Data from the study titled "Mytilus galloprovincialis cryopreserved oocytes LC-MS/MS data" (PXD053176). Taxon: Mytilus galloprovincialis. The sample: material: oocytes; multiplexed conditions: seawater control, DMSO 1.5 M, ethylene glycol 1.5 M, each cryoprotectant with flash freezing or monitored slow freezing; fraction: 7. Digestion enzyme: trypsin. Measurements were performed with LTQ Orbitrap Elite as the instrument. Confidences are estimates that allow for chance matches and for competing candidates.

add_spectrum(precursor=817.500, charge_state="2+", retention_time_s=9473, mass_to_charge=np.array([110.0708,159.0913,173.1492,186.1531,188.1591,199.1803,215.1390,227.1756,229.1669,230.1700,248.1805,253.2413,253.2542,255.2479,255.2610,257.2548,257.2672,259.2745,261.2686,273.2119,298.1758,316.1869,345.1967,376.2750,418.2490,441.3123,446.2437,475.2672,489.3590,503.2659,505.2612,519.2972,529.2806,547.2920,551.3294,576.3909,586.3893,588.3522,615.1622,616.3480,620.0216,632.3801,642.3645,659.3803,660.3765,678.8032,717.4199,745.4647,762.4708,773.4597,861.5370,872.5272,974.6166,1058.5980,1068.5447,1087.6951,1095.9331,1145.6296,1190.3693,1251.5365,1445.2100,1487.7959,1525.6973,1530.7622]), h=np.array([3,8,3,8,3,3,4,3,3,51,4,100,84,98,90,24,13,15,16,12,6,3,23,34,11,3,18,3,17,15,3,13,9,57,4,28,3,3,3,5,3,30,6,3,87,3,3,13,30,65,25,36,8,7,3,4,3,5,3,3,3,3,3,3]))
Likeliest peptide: [+229.1629]-DTTLIVWSIK[+229.1629]
Estimated confidence: 99%
Modified residues: a TMT 6/10/11-plex tag on the N-terminus and a TMT 6/10/11-plex tag on K10
Molecular formula: C71[13C]8H130N14[15N]2O20
Monoisotopic mass: 1632.9856 Da
Cleavages seen: 9 of 9
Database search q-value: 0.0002
Species: Mytilus galloprovincialis
Precursor neutral mass: 1632.985 Da
Residues the ladder does not order: none
Fragment ions: 159.09 imm. W | 199.18 int(LI-CO) | 215.14 int(TL) | 227.18 int(LI) | 230.17 tag ion | 298.18 int(TTL-H2O) | 316.19 int(TTL) | 345.20 b1 | 376.28 y1 | 418.25 a2 | 446.24 b2 | 489.36 y2 | 519.30 a3 | 529.28 b3-H2O | 547.29 b3 | 576.39 y3 | 632.38 a4 | 642.36 b4-H2O | 660.38 b4 | 745.46 a5 | 762.47 y4 | 773.46 b5 | 861.54 y5 | 872.53 b6 | 974.62 y6 | 1058.60 b7 | 1145.63 b8